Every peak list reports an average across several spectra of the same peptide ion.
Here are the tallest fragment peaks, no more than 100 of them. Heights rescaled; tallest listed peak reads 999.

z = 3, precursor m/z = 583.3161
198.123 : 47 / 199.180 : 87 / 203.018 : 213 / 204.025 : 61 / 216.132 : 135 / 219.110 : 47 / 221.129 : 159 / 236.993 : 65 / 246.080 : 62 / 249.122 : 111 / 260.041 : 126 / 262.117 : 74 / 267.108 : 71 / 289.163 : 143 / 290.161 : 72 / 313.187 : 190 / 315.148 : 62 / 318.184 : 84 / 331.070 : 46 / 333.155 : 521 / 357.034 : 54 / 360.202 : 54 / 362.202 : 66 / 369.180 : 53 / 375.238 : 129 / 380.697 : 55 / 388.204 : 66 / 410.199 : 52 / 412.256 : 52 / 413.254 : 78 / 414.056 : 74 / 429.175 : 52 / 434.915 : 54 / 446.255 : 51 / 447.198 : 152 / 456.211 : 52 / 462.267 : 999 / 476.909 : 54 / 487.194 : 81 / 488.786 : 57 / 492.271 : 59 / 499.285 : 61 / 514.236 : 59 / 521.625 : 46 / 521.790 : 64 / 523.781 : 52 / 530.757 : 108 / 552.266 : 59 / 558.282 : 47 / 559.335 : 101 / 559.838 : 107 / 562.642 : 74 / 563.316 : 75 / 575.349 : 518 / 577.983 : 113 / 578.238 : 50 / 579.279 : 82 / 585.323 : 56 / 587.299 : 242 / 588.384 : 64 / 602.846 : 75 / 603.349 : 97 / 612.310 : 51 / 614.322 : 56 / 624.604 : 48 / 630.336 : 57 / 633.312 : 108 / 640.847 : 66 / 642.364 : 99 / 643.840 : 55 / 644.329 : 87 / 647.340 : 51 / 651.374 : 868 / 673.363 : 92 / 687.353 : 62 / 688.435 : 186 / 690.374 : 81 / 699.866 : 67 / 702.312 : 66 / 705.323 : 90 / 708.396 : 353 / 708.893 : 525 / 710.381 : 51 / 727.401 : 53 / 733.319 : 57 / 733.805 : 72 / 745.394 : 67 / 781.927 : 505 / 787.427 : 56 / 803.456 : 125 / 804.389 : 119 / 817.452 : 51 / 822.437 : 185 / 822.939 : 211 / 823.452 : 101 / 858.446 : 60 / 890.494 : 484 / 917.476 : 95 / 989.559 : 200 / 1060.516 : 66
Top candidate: NAFNPSKVSDLLSSLR, confident, 99%
Calculated mass: 1746.9264 Da
Cleavages seen: 13 of 15
Interpreted peaks:
int. SK-H2O: 198.123
int. SK: 216.132
int. AF: 219.110
int. FN: 262.117
int. PSK: 313.187
b3-H2O: 315.148
b3: 333.155
y3: 375.238
int. PSKV: 412.256
b4: 447.198
y4: 462.267
int. PSKVS: 499.285
y14(3+): 521.625
b10(2+): 530.757
y10(2+): 559.335
y10(2+) iso1: 559.838
y5: 575.349
b11(2+): 587.299
y11(2+): 602.846
y11(2+) iso1: 603.349
int. PSKVSD: 614.322
y12-H2O(2+): 642.364
b12(2+): 643.840
y12(2+): 651.374
b13(2+): 687.353
y6: 688.435
y13(2+): 708.396
y13(2+) iso1: 708.893
y14(2+): 781.927
y7: 803.456
y15(2+): 817.452
b8: 858.446
y8: 890.494
y9: 989.559
b10: 1060.516

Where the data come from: The biological source of the sample is Zea mays. Fragmentation method: CID.